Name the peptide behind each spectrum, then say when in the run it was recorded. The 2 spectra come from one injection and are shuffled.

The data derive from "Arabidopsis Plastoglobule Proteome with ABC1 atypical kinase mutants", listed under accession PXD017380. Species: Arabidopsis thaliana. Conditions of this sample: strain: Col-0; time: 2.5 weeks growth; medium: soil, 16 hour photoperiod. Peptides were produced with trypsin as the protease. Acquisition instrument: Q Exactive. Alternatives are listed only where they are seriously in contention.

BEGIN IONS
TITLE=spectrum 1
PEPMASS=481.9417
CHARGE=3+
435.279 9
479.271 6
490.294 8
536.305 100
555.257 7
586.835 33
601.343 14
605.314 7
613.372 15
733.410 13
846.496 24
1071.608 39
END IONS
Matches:
- SALTPQLKDTLEK	high, 99%
Fragment matches: 536.305 [y9^2+]; 1071.608 [y9]; 586.835 [y10^2+]; 846.496 [y7]; 733.410 [y6]; 490.294 [y4]; 605.314 [y5]; 479.271 [y8-NH3^2+]
Elution time: 30.0 minutes

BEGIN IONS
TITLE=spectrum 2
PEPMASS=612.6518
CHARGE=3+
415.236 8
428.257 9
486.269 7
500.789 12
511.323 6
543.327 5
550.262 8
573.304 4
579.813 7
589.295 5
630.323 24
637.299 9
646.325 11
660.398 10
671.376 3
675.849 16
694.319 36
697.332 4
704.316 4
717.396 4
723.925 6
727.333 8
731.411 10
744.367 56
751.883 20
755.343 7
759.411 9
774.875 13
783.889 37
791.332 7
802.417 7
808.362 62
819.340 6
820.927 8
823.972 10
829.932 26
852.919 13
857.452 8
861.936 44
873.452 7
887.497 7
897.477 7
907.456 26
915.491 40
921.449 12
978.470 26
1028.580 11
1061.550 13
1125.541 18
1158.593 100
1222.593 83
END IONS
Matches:
- IK[Formyl]TDKPFGINGSM[Oxidation]DLR	fairly high, 85%
Fragment matches: 1158.593 [y11-CH4SO]; 1222.593 [y11]; 808.362 [y7]; 744.367 [y7-CH4SO]; 861.936 [y15^2+]; 915.491 [b8]; 783.889 [y14^2+]; 694.319 [y6]; 829.932 [y15-CH4SO^2+]; 978.470 [y9]; 630.323 [y6-CH4SO]; 751.883 [y14-CH4SO^2+]; 1125.541 [y10]; 675.849 [y12^2+]; 774.875 [b14^2+]; 852.919 [y15-H2O^2+]; 921.449 [y8]; 1028.580 [b9]; 637.299 [y5]; 415.236 [PFGI internal]; 550.262 [y4]; 857.452 [y8-CH4SO]; 791.332 [y7-NH3]; 897.477 [b8-H2O]; 486.269 [y4-CH4SO]; 887.497 [a8]; 573.304 [y5-CH4SO]
Elution time: 31.3 minutes